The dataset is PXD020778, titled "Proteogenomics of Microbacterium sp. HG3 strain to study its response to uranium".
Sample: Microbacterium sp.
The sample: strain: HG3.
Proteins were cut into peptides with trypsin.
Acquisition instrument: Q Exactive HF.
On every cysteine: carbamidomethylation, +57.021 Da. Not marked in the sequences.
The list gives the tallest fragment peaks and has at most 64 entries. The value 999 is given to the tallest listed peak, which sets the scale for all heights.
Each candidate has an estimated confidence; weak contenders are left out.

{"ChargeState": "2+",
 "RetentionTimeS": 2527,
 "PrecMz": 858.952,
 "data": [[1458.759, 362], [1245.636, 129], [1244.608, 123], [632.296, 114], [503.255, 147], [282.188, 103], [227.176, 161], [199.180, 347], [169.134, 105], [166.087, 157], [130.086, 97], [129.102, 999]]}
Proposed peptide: LIVM[+15.9949]QNGTIVESGPSR, probability 0.90
Modifications: oxidation on M4
Theoretical neutral mass: 1715.8876 Da
Share of listed intensity explained: 31%
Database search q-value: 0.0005
Protein: ABC transporter ATP-binding protein (MLI01_17740, A0A4Y4B7W5)
Measured neutral mass: 1715.889 Da
Order not shown by the fragments: V3-M4, Q5-V10, S12-R16
Assigned peaks:
199.180: a(2)
227.176: b(2)
503.255: y(5)
632.296: y(6)
1244.608: y(12)